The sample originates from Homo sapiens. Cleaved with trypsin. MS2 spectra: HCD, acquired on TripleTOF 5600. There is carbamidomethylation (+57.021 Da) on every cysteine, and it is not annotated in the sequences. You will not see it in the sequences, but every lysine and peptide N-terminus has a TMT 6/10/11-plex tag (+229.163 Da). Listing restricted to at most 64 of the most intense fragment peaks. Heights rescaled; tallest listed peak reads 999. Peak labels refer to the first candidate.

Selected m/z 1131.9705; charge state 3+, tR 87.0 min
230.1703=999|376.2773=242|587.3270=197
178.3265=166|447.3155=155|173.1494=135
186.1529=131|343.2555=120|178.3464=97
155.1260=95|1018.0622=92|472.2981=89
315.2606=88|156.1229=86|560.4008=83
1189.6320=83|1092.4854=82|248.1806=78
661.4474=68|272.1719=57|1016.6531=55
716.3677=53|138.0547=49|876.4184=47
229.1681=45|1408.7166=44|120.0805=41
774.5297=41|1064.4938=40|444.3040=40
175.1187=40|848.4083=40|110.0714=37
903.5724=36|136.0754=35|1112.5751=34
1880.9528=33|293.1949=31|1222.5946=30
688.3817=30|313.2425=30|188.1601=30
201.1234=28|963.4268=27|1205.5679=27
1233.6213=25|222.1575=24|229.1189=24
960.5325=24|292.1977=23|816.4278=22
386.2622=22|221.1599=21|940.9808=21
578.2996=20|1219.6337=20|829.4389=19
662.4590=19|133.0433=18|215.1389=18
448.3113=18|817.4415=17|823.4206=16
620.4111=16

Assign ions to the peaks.
376.2773	y1
447.3155	y2
560.4008	y3
661.4474	y4
774.5297	y5
903.5724	y6
1016.6531	y7
343.2555	b1
472.2981	b2
587.3270	b3
716.3677	b4
963.4268	b6
1092.4854	b7
1205.5679	b8
960.5325	b10²⁺
1018.0622	b11²⁺
1189.6320	b14²⁺
315.2606	a1
444.3040	a2
133.0433	Imm-C(cam)
230.1703	intact tag

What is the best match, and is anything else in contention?
1. LEDECSELKKDIDDLELTLAK: firm